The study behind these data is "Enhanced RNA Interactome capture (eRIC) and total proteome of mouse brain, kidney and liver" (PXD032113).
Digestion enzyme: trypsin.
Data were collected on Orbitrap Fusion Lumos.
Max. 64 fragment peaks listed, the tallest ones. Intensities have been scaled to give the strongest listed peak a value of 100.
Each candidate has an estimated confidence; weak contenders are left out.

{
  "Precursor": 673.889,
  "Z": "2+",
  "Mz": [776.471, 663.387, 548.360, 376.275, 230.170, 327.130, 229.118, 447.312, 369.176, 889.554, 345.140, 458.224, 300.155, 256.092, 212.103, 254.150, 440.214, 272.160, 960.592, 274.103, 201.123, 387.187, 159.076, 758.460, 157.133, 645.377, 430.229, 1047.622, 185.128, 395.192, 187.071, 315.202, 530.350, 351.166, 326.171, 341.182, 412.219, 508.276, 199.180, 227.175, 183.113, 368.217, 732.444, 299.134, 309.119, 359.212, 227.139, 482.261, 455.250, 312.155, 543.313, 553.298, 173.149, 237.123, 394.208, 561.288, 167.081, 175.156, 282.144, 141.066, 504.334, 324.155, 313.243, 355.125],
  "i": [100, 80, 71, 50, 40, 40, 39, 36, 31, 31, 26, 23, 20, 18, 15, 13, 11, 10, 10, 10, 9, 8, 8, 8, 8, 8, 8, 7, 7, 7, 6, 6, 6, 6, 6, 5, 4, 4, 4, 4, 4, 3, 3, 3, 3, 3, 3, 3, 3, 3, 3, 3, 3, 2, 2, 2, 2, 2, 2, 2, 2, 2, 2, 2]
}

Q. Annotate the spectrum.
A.
| m/z | ion |
|---|---|
| 141.07 | internal AS-H2O |
| 157.13 | internal AI-CO |
| 159.08 | internal AS |
| 185.13 | internal AI |
| 187.07 | internal DA |
| 199.18 | internal IL-CO |
| 201.12 | a_2 |
| 227.18 | internal IL |
| 229.12 | b_2 |
| 230.17 | intact tag |
| 256.09 | internal DAS-H2O |
| 272.16 | a_3 |
| 274.10 | internal DAS |
| 282.14 | b_3-H2O |
| 300.16 | b_3 |
| 345.14 | internal DASA |
| 369.18 | b_4-H2O |
| 376.28 | y_1 |
| 387.19 | b_4 |
| 430.23 | a_5 |
| 440.21 | b_5-H2O |
| 447.31 | y_2 |
| 458.22 | b_5 |
| 530.35 | y_3-H2O |
| 548.36 | y_3 |
| 553.30 | b_6-H2O |
| 645.38 | y_4-H2O |
| 663.39 | y_4 |
| 758.46 | y_5-H2O |
| 776.47 | y_5 |
| 889.55 | y_6 |
| 960.59 | y_7 |
| 1047.62 | y_8 |

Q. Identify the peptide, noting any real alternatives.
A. LDASAILDTAK[+229.1629] (confidence 99%)

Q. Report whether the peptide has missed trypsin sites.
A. Count: 0.

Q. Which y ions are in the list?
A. y1, y2, y3, y4, y5, y6, y7 and y8.